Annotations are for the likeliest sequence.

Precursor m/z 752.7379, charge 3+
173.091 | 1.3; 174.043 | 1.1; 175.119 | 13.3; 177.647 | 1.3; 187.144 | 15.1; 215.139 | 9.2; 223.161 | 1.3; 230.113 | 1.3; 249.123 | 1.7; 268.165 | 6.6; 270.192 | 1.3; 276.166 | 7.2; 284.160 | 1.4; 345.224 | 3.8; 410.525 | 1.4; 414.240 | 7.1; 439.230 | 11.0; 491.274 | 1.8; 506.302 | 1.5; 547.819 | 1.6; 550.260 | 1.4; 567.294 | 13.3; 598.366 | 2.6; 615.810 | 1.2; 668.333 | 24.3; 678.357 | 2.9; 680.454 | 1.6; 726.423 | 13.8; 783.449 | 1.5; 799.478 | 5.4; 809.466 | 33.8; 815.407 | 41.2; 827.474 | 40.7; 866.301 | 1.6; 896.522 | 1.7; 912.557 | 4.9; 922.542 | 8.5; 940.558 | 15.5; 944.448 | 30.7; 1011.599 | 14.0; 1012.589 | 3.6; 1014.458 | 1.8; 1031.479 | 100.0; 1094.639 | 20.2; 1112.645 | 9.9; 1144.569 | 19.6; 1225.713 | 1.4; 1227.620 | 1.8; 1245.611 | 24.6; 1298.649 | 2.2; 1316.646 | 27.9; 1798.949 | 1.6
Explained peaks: int(AT) (173.09); y1 (175.12); int(TL-CO) (187.14); int(TL) (215.14); int(QT) (230.11); int(FT) (249.12); b2 (270.19); y2 (276.17); b8++ (414.24); y3 (439.23); b10++ (506.30); b11-H2O++ (547.82); y4-NH3 (550.26); y4 (567.29); b6 (598.37); y5 (668.33); b7 (726.42); a8 (799.48); b8-H2O (809.47); y6 (815.41); b8 (827.47); a9 (912.56); b9-H2O (922.54); b9 (940.56); y7 (944.45); b10 (1011.60); y8-NH3 (1014.46); y8 (1031.48); b11-H2O (1094.64); b11 (1112.65); y9 (1144.57); y10 (1245.61); y11-H2O (1298.65); y11 (1316.65)
Best match: IRTLGGQTIATLSEFTQYTR
Confidence in the match: 99%
Close rivals: none close
Modified residues: none | Molecular formula: C99H162N28O32 | Explained intensity: 93% | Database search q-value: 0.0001 | Protein: Ferritin, Dps family protein (dps4, A0A060HPT9) | Taxon: Nitrososphaera viennensis | Observed mass: 2255.192 Da | Residues whose order the peaks leave open: I1-R2, T3-G6

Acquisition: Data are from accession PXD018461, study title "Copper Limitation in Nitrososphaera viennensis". In terms of species, the sample is from Nitrososphaera viennensis EN76. Protease used: trypsin. Data acquired on Q Exactive Plus. The software merged each recognised isotope cluster into one peak at charge 1.